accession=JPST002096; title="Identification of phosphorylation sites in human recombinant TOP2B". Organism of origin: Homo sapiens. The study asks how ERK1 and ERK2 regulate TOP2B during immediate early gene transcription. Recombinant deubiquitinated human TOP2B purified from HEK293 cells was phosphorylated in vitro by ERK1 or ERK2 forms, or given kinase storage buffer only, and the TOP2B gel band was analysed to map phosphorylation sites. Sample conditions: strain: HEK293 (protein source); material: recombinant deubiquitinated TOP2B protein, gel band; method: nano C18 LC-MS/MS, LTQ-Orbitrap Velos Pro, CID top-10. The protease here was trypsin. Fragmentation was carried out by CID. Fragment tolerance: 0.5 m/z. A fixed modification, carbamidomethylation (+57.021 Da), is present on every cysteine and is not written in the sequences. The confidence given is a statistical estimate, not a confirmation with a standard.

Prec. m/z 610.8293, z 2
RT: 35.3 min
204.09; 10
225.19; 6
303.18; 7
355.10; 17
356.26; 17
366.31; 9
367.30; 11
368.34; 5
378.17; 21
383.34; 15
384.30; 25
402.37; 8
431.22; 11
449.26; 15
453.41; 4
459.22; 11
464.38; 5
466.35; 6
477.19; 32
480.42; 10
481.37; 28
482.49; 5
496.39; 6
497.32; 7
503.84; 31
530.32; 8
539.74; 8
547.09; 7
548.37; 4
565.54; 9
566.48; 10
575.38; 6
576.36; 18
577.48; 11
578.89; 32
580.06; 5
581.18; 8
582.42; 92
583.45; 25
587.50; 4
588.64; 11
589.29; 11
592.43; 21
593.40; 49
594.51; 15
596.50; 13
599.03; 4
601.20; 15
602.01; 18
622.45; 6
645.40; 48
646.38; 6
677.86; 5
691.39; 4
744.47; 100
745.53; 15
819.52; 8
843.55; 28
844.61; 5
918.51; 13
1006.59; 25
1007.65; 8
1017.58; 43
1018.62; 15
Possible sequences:
- VDYVVDQVVGK - 99%
Elemental formula: C55H89N13O18 | Precursor mass error: -0.7 ppm | Intensity explained: 50% | Bond coverage: 8 of 10 | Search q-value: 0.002 | Source protein: DNA topoisomerase 2-beta (TOP2B, Q02880) | Measured neutral mass: 1219.644 Da | Order taken from the database: V1-D2, G10-K11
Peak annotations: 204.09: y2; 303.18: y3; 378.17: b3; 384.30: y4-H2O; 402.37: y4; 449.26: a4; 459.22: b4-H2O; 477.19: b4; 503.84: y9^2; 530.32: y5; 548.37: a5; 576.36: b5; 602.01: p-H2O^2; 645.40: y6; 646.38: y6 13C; 691.39: b6; 744.47: y7; 745.53: y7 13C; 819.52: b7; 843.55: y8; 844.61: y8 13C; 918.51: b8; 1006.59: y9; 1007.65: y9 13C; 1017.58: b9; 1018.62: b9 13C